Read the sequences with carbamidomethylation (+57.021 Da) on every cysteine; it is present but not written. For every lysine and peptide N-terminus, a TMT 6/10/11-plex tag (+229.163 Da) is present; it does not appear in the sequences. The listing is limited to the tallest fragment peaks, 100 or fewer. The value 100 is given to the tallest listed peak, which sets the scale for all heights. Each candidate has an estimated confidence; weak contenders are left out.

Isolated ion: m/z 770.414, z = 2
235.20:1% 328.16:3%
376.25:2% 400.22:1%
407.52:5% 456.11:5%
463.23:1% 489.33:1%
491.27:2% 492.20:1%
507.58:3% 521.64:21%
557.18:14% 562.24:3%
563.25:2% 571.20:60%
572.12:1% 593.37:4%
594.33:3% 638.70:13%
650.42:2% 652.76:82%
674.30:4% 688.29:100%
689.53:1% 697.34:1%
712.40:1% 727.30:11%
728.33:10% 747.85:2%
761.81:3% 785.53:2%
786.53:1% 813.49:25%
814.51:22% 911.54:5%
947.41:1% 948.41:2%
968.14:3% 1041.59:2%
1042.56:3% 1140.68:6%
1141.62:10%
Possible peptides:
* IIHGYPMVYAF (firm)
PTMs: only the fixed ones; Calculated monoisotopic mass: 1538.8158 Da; Matched intensity: 70%; Source protein: Sulfotransferase 1B1 (Sult1b1, P52847); Protein's organism: Rattus norvegicus; Residues the ladder does not order: I1-H3, P6-M7
Ion assignments: 727.30: y6, 593.37: b3, 650.42: b4, 813.49: b5, 1041.59: b7, 521.64: b7(2+), 1140.68: b8, 571.20: b8(2+), 652.76: b9(2+), 688.29: b10(2+)

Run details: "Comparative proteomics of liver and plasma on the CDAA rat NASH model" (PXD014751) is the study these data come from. In terms of species, the sample is from Rattus norvegicus. Enzyme used for proteolysis: trypsin. Setup: Orbitrap Fusion Lumos, CID. Fragments were measured at unit resolution, so match them within 0.5 m/z.